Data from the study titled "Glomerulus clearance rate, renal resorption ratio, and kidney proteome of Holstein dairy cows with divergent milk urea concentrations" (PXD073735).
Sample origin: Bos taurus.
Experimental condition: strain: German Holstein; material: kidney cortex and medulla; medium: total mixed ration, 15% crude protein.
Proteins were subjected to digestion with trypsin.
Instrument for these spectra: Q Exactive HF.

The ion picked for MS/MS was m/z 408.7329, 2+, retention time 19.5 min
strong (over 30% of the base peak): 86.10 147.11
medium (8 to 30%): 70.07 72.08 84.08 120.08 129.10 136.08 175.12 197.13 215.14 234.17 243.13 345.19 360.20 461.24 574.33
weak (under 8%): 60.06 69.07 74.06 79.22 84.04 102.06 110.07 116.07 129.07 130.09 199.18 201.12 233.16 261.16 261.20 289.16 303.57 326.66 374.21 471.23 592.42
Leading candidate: EIITANR (98%)
Calculated monoisotopic mass: 815.4501 Da
Precursor mass error: +1.4 ppm
Share of listed intensity explained: 49%
Bonds covered: 5 of 6
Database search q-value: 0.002
Taxon: Bos taurus
Identified fragments:
y1 175.12
y2 289.16
y3 360.20
y4 461.24
y5 574.33
b2 243.13
a1 102.06
a2 215.14
T immonium 74.06
E-H2O immonium 84.04
L/I immonium 86.10